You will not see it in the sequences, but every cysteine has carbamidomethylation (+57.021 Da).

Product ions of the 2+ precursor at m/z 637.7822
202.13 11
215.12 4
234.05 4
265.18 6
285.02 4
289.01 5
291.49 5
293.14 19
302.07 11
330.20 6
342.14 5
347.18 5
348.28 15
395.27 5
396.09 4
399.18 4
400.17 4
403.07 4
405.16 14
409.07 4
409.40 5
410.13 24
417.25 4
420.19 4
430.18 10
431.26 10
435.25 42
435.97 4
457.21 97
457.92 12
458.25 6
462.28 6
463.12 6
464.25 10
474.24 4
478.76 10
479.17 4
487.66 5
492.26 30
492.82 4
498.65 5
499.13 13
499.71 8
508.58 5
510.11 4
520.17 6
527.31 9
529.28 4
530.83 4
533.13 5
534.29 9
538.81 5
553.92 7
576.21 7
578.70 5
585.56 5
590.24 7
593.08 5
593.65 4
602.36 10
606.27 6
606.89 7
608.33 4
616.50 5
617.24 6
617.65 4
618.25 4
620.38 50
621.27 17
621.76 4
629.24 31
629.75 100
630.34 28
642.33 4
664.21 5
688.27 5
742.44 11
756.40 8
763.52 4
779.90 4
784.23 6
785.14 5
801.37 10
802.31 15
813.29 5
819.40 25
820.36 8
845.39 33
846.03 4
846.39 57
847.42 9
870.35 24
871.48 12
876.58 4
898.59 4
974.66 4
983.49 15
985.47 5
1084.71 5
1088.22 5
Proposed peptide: WDQPSQADEAK
Estimated probability: 0.90
Chemical formula: C54H79N15O21
Calculated monoisotopic mass: 1273.5575 Da
Error: -6.0 ppm
Explained intensity: 22%
Bonds covered: 6 of 10
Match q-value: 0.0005
Source protein: TOG domain-containing protein (AB1Y20_017393, A0AB34JNA8)
Order taken from the database: W1-D2, S5-Q6, E9-K11
What each peak is: 629.75 = precursor-NH3^2, 845.39 = y8, 629.24 = precursor-H2O^2, 499.13 = a4, 302.07 = b2, 742.44 = b6, 430.18 = b3, 527.31 = b4, 462.28 = y4, 330.20 = y3-NH3, 347.18 = y3, 813.29 = b7, 510.11 = b4-NH3

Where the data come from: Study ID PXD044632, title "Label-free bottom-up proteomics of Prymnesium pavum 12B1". Organism of origin: Prymnesium parvum. Recorded for this sample: strain: 12B1; material: lyophilized cell pellet; extract: tryptic peptides (urea/SDS lysate). Proteins were digested with trypsin. Fragmentation by CID; spectra measured on Orbitrap Fusion. Fragment m/z values are accurate only to about 0.5.